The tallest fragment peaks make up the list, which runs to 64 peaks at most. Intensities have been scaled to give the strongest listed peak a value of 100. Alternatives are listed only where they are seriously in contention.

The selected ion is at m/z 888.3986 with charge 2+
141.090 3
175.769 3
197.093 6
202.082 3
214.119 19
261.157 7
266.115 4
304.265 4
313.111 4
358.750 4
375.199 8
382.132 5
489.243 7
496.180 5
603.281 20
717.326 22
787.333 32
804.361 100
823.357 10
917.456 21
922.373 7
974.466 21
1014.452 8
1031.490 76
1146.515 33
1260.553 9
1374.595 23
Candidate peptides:
1. VNSTNNDGGISNNNNNK - 99%
Modified residues: none; Elemental formula: C67H110N26O31; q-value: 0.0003; Species: Arabidopsis thaliana; Measured neutral mass: 1774.783 Da; Stretches of unproven order: V1-N2, S3-T4, N16-K17
Annotation:
141.090 3 [unknown]
175.769 3 [unknown]
197.093 6 [b2-NH3]
202.082 3 [NS internal]
214.119 19 [b2]
261.157 7 [y2]
266.115 4 [unknown]
304.265 4 [unknown]
313.111 4 [unknown]
358.750 4 [unknown]
375.199 8 [y3]
382.132 5 [unknown]
489.243 7 [y4]
496.180 5 [unknown]
603.281 20 [y5]
717.326 22 [y6]
787.333 32 [y7-NH3]
804.361 100 [y7]
823.357 10 [unknown]
917.456 21 [y8]
922.373 7 [unknown]
974.466 21 [y9]
1014.452 8 [y10-NH3]
1031.490 76 [y10]
1146.515 33 [y11]
1260.553 9 [y12]
1374.595 23 [y13]

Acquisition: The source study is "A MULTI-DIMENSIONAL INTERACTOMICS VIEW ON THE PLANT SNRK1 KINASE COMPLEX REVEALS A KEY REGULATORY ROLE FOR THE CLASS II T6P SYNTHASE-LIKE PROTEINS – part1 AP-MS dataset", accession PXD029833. The sample under study is from Arabidopsis thaliana. The proteins were cleaved with trypsin.